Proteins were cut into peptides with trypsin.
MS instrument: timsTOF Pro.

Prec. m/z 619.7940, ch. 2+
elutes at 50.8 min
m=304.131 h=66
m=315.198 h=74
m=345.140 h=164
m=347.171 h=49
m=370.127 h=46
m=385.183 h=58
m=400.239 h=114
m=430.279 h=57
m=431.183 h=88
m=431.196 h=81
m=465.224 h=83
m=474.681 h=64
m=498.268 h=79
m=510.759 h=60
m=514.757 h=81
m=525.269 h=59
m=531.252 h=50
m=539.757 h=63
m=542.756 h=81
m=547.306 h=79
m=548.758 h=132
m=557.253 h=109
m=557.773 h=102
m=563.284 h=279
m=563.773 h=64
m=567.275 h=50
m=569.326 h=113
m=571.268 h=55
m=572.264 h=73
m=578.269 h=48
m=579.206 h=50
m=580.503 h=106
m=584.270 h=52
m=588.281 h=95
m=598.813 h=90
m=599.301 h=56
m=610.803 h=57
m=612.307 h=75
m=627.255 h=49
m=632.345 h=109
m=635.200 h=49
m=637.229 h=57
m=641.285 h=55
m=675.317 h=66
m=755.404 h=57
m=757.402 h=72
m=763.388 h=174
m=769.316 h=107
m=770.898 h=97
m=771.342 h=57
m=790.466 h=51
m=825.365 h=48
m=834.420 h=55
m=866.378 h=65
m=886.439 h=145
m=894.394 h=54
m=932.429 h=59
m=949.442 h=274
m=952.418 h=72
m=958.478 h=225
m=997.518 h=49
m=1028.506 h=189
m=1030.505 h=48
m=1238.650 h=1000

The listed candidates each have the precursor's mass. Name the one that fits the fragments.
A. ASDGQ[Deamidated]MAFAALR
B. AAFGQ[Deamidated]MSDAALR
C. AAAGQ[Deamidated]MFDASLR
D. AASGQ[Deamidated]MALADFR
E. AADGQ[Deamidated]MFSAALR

Pick B, AAFGQ[Deamidated]MSDAALR.

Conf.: very high
Annotation: y4 at 430.28, y6 at 632.35, y7 at 763.39, y9 at 949.44, y10++ at 548.76, y11++ at 584.27, b4 at 347.17, y9-NH3 at 932.43, y10-H2O++ at 539.76